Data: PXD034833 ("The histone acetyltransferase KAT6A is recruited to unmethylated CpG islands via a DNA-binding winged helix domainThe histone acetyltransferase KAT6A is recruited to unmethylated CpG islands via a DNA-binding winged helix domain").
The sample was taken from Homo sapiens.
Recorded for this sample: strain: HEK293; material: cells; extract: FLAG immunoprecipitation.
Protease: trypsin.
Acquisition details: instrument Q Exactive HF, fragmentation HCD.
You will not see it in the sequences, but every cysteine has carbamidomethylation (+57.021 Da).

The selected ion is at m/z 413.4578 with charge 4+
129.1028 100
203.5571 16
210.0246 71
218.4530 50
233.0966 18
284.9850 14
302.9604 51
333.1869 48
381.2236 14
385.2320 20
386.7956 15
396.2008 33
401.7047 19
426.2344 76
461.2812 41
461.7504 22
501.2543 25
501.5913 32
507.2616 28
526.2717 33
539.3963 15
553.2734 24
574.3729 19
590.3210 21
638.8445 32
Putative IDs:
- MENPKESSSSLKTGR - confident
Molecular formula: C66H115N21O26S
Theoretical neutral mass: 1649.8043 Da
Intensity explained: 40%
Bond coverage: 8 of 14
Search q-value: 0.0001
Precursor neutral mass: 1649.802 Da
Order not fixed by the main ion series: E2-N3, T13-R15
Fragment annotation: 233.10 a2, 333.19 y3, 426.23 y12 3+, 461.28 y4, 461.75 y9 2+, 507.26 y14 3+, 526.27 y10 2+, 574.37 y5, 590.32 y11 2+, 638.84 y12 2+